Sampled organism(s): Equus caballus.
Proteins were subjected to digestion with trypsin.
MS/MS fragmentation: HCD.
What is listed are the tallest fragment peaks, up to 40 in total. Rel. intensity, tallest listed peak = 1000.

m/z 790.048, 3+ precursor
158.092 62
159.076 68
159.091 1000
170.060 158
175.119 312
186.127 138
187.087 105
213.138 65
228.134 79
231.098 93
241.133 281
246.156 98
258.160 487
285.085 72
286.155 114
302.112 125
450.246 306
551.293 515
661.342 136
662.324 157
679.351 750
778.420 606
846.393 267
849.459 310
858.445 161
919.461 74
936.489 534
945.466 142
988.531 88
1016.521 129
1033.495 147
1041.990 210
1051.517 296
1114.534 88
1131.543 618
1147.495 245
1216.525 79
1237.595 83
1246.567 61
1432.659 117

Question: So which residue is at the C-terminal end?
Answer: Arginine, i.e. R.

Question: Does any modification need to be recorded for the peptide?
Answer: No modifications to list.

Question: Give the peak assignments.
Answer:
159.09 → imm W
679.35 → y6+
1131.54 → b10+
778.42 → y7+
936.49 → y9+
551.29 → y5+
258.16 → a2+
175.12 → y1+
849.46 → y8+
450.25 → y4+
1051.52 → y10+
1041.99 → y19++
858.45 → b7+
662.32 → y6-NH3+
661.34 → y6-H2O+
1016.52 → b9+
302.11 → DW internal
1432.66 → b12+
286.16 → b2+
246.16 → y2+
1237.60 → y11+
228.13 → VQ internal
919.46 → y9-NH3+
159.08 → SA internal
158.09 → y1-NH3+

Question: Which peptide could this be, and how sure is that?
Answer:
1. WVSTRVESADWDSAVQTGFAR	0.99

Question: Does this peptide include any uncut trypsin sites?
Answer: The number of missed sites is 1: after R5.

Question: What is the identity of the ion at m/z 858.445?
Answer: At m/z 858.445: b7+, corresponding to the first 7 residues (WVSTRVE), charge 1+.

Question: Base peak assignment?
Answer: For m/z 159.091, the assignment is imm W: the immonium ion of tryptophan.

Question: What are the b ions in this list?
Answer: b2, b7, b9, b10 and b12.